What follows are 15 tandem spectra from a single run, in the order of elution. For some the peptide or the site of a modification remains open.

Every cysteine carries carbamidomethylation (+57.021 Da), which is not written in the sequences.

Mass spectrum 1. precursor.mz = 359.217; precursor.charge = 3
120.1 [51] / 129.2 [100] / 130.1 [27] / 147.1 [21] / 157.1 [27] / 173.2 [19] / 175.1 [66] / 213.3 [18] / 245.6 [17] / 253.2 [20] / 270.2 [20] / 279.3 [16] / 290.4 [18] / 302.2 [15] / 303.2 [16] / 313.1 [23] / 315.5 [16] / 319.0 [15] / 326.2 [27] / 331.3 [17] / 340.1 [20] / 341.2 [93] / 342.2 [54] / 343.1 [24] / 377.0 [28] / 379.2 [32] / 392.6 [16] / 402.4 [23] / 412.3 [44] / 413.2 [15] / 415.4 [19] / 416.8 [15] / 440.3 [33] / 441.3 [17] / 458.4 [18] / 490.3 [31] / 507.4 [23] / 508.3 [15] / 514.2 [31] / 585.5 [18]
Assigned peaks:
147.1 → y1
303.2 → y2
507.4 → y4
319.0 → y5^2
270.2 → b2
341.2 → b3
440.3 → b4
253.2 → b2-NH3
129.2 → a1 or y1-H2O
120.1 → imm(F)
Candidate: RIAVEFGRK - more likely than not

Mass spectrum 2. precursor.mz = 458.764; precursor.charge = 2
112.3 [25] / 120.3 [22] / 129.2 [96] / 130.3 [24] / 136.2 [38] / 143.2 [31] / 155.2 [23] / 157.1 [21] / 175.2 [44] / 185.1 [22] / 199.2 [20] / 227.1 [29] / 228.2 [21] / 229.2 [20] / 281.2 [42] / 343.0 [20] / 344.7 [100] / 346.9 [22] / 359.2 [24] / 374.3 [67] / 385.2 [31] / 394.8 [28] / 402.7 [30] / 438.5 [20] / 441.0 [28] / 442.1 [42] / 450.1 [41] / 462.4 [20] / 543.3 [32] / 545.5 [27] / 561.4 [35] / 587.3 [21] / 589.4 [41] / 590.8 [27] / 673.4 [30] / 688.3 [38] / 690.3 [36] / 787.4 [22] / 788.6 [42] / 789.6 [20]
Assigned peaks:
175.2 → y1
346.9 → y3
185.1 → b2
385.2 → b4
442.1 → b5
157.1 → a2 or y1-H2O
450.1 → prec-H2O^2
Candidate: IASLGQTAR - about even

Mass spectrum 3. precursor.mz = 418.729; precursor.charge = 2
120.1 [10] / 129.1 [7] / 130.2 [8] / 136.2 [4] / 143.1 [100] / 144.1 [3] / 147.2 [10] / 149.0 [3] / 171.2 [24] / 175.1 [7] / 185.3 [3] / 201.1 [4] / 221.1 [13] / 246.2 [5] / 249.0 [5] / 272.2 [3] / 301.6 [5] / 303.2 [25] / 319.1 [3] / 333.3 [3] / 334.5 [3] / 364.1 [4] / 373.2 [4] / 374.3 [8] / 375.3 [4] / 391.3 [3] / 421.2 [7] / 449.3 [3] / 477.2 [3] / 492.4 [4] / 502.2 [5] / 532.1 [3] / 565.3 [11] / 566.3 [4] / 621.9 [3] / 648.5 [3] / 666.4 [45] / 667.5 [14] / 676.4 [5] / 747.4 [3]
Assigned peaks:
147.2 → y1
246.2 → y2
303.2 → y3
565.3 → y5
666.4 → y6
171.2 → b2
272.2 → b3
129.1 → y1-H2O
130.2 → y1-NH3
747.4 → y7-H2O
143.1 → a2
120.1 → imm(F)
566.3 → y5 M+1
667.5 → y6 M+1
Candidate: AVTFDGVK - more likely than not

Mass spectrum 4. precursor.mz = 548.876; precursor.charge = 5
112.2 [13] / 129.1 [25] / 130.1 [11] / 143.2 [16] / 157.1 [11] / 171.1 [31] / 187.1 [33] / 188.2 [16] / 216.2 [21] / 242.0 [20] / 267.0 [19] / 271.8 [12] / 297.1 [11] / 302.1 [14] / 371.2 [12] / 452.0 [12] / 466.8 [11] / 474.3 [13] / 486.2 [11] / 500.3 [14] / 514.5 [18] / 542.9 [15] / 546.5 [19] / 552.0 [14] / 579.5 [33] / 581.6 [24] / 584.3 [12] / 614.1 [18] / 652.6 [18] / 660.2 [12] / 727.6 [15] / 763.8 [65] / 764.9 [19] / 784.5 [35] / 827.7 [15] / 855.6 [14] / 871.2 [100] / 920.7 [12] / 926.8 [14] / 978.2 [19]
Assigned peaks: none made
Candidate: none found

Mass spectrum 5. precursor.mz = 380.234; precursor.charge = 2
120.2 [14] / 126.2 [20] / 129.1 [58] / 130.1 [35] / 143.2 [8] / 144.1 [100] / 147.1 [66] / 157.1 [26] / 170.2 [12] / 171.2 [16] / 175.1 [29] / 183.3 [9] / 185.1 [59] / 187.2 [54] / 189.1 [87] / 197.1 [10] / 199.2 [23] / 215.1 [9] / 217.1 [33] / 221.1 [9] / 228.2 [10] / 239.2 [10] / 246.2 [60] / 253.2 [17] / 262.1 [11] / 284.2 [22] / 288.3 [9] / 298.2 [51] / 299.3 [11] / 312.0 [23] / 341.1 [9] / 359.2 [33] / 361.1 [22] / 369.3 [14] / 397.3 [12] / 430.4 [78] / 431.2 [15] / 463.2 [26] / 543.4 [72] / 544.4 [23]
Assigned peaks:
147.1 → y1
246.2 → y2
359.2 → y3
430.4 → y4
543.4 → y5
217.1 → b2
129.1 → y1-H2O
228.2 → y2-H2O
199.2 → b2-H2O
189.1 → a2
431.2 → y4 M+1
544.4 → y5 M+1
Candidate: DTLALVK - highly likely
Calculated monoisotopic mass: 758.4538 Da | Share of listed intensity explained: 46% | Residues whose order the peaks leave open: D1-T2

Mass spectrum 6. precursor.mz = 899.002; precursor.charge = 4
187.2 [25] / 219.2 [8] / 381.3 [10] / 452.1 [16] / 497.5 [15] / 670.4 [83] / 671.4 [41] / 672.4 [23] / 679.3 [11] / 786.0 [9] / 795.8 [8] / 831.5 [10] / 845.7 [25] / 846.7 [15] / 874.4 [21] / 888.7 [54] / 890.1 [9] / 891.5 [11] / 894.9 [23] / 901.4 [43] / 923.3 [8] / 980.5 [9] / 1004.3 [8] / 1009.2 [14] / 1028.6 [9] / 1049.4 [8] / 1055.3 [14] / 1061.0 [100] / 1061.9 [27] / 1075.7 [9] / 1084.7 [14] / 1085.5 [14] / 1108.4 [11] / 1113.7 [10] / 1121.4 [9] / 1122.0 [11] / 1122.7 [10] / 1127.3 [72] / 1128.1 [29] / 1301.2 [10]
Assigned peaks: none made
Candidate: unidentified

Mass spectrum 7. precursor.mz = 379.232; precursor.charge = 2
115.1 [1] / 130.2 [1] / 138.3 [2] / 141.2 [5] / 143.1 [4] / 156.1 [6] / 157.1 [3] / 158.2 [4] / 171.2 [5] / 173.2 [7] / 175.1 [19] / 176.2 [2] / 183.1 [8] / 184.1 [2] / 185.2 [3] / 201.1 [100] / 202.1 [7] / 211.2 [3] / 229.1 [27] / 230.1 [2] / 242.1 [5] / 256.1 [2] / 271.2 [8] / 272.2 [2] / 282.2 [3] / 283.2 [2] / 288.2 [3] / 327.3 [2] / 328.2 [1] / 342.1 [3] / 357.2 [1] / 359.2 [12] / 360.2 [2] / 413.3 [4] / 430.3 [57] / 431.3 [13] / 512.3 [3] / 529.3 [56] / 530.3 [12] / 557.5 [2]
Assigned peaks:
175.1 → y1
288.2 → y2
359.2 → y3
430.3 → y4
529.3 → y5
229.1 → b2
271.2 → y2-NH3
413.3 → y4-NH3
512.3 → y5-NH3
211.2 → b2-H2O
201.1 → a2
360.2 → y3 M+1
431.3 → y4 M+1
530.3 → y5 M+1
Candidate: DLVAALR - highly likely
Calculated monoisotopic mass: 756.4494 Da | Share of listed intensity explained: 79% | Residues whose order the peaks leave open: D1-L2

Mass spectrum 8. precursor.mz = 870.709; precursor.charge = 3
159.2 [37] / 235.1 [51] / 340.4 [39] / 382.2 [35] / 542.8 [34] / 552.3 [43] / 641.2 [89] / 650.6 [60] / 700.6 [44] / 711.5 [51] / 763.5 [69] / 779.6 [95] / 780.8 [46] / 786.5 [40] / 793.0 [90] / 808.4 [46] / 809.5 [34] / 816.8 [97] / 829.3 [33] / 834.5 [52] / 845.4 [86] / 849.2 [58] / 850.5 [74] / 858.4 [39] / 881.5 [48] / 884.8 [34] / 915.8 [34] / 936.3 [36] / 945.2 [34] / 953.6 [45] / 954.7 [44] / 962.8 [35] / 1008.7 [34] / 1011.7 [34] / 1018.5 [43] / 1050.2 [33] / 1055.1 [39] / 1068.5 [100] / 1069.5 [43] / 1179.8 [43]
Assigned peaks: none made
Candidate: no peptide assigned

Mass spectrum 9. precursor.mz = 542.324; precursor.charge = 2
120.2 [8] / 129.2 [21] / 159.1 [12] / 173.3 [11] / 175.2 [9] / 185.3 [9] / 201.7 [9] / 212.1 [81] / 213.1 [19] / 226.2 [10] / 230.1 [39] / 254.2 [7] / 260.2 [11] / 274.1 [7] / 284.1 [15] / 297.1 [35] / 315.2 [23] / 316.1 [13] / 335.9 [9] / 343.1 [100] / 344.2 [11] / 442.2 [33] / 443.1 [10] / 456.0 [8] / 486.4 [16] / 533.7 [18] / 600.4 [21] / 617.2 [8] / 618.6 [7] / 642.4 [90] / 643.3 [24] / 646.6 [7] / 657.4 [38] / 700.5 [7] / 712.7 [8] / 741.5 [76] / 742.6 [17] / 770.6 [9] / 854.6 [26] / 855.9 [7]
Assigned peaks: none made
Candidate: unknown

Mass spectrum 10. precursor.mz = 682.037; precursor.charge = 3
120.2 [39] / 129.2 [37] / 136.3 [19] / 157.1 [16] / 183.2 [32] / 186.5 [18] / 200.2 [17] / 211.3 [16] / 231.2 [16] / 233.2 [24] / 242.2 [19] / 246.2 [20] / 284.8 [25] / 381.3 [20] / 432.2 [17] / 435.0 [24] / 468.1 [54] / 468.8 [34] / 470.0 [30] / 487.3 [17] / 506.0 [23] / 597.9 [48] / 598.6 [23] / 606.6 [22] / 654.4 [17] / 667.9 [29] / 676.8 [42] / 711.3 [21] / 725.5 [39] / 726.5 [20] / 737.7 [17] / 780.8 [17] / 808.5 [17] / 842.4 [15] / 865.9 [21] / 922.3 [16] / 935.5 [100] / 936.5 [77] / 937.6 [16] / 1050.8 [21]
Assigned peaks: none made
Candidate: none found

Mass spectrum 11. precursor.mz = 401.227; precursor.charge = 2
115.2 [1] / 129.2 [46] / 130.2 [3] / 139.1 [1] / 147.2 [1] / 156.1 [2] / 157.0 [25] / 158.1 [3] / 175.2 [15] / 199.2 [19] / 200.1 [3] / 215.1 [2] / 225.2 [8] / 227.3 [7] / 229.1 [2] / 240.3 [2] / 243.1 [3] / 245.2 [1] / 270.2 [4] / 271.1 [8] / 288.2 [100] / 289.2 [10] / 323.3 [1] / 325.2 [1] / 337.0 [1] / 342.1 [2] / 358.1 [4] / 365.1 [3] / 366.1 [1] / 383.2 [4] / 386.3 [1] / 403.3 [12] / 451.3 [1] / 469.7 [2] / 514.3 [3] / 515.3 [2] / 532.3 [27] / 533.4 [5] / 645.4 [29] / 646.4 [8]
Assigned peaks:
175.2 → y1
288.2 → y2
403.3 → y3
645.4 → y5
157.0 → b2
514.3 → b5
270.2 → y2-H2O
271.1 → y2-NH3
129.2 → a2
646.4 → y5 M+1
Candidate: VGELDLR - about even; or VGLEDLR - less likely

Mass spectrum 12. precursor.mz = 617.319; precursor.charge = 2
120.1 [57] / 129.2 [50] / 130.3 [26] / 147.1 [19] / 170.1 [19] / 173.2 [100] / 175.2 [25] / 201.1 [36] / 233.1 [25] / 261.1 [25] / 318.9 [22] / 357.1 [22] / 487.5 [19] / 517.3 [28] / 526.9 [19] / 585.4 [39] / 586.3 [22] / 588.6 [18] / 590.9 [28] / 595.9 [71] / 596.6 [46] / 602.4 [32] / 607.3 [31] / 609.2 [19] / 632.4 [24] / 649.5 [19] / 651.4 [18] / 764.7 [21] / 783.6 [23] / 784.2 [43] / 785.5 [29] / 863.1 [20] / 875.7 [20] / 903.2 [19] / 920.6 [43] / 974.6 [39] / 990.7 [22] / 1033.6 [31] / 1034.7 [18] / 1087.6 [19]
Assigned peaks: none made
Candidate: unidentified

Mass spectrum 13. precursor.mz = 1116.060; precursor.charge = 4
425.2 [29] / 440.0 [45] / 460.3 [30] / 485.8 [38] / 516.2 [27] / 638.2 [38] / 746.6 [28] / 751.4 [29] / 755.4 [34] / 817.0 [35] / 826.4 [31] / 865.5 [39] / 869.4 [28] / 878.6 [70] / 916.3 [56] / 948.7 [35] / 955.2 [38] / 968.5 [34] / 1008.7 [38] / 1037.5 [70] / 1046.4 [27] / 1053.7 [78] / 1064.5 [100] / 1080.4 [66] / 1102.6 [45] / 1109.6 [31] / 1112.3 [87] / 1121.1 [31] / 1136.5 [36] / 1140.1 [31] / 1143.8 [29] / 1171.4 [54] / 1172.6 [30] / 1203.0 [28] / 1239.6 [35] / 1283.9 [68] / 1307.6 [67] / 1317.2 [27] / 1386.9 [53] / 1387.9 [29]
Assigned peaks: none made
Candidate: no peptide assigned

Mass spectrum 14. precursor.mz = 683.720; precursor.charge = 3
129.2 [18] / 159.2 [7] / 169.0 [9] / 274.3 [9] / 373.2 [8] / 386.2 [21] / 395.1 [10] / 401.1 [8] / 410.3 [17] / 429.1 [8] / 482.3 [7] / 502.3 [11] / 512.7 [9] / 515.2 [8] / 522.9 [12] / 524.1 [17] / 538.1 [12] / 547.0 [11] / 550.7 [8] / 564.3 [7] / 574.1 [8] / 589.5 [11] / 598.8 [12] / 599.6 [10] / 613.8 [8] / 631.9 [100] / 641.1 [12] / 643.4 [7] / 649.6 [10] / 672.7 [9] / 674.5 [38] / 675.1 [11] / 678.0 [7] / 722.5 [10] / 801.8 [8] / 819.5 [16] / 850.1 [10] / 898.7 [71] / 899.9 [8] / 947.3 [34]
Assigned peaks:
574.1 → y5
515.2 → y10^2
550.7 → y11^2
898.7 → y18^2
947.3 → y19^2
631.9 → y19^3
410.3 → b3
589.5 → b12^2
674.5 → b14^2
401.1 → y4-NH3
502.3 → b10-H2O^2
129.2 → a1
678.0 → prec-H2O^3
Candidate: RPRLAGEAVAVGGLQRDAGR - about even

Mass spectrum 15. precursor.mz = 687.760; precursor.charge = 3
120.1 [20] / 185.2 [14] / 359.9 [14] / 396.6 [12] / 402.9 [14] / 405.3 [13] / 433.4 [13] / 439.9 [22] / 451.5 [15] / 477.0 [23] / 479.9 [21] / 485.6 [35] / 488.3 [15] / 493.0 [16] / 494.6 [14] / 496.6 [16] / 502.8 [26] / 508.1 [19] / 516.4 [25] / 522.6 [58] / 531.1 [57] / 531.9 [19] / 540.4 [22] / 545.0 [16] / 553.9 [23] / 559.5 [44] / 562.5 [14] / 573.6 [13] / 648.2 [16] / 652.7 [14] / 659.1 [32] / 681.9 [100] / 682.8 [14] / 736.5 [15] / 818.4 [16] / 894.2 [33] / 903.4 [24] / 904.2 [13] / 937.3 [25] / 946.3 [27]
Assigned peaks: none made
Candidate: unidentified

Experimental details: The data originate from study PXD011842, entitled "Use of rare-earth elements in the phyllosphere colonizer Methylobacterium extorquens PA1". The sample comes from Methylorubrum extorquens PA1. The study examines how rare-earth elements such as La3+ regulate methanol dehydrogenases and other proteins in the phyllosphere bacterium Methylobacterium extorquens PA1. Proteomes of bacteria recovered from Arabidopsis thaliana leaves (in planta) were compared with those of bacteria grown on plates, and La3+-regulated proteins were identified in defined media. The sample: strain: PA1; material: bacterial cells. Protein digestion was performed with trypsin. The peptide ions were fragmented by HCD; the mass spectrometer was Orbitrap Fusion. Fragments were measured at unit resolution, so match them within 0.5 m/z.